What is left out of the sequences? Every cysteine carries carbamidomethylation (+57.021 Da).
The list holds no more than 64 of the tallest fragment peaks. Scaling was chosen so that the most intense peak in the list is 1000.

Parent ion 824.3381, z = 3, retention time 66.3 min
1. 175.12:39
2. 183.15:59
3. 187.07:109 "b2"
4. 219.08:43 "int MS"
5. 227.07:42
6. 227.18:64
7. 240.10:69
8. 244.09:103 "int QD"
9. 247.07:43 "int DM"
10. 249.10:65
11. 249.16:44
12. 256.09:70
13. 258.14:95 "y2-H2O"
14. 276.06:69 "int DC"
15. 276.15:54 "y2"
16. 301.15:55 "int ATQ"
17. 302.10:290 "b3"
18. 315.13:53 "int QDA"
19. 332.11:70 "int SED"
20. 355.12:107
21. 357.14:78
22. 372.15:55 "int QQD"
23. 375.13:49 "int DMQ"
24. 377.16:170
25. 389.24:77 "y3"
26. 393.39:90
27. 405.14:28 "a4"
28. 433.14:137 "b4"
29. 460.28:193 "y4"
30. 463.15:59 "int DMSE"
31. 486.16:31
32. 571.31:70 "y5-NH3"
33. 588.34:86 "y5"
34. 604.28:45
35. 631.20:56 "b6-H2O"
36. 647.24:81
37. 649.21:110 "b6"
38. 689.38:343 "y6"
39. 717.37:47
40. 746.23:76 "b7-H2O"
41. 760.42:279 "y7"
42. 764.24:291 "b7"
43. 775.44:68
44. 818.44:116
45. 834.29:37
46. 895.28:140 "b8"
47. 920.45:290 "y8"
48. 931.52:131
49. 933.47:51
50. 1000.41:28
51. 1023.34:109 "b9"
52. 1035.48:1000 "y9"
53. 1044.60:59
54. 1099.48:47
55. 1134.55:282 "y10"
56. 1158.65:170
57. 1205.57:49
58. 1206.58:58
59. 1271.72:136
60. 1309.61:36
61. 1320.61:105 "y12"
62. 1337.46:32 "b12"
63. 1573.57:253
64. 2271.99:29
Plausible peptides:
1) N[+0.9840]ADMSEDMQQDAVDCATQALEK (confidence 99%)
Modifications: deamidation on N1 | Precursor error: -0.4 ppm | Share of listed intensity explained: 67% | Backbone bonds with an ion: 17 of 21 | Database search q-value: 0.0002 | Taxon: Schistosoma mansoni

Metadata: This one is from Schistosoma mansoni. The enzyme used for digestion was trypsin.